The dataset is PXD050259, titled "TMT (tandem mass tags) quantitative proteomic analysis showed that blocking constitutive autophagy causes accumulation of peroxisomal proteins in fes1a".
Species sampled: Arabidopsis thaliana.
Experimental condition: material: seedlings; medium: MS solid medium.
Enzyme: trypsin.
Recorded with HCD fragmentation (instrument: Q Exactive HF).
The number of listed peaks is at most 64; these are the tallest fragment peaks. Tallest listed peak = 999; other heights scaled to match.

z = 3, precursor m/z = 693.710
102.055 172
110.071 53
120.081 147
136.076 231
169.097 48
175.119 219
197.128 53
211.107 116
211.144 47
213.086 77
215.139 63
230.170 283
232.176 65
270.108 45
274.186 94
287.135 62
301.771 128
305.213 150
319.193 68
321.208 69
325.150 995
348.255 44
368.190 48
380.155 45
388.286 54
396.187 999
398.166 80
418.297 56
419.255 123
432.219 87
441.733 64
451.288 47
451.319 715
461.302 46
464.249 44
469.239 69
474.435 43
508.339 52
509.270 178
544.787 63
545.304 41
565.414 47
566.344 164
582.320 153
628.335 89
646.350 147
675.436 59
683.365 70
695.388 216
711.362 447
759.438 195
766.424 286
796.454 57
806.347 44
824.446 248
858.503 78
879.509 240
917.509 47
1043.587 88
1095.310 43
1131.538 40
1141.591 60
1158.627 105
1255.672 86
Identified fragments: 175.12 -> y1 +R | 432.22 -> y4 +GAE | 545.30 -> y5 +I | 646.35 -> y6 +T | 759.44 -> y7 +I | 858.50 -> y8 +V | 1043.59 -> y10 +GQ | 1255.67 -> y12 +PD | 628.34 -> y12^2+ | 419.26 -> b1 +[TMTpro]-N | 582.32 -> b2 +Y | 711.36 -> b3 +E | 824.45 -> b4 +L | 287.14 -> y2-NH3 | 1141.59 -> y11-NH3 | 683.37 -> a3 | 796.45 -> a4 | 270.11 -> internal PDG | 398.17 -> internal PDGQ | 102.06 -> immonium E | 136.08 -> immonium Y | 305.21 -> cleaved tag
Peptide candidates:
#1 [TMTpro]-NYELPDGQVITIGAER [90%]
Chemical formula: C85[13C]7H148N22[15N]2O30
Bonds covered: 11 of 15
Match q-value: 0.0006
Observed mass: 2078.108 Da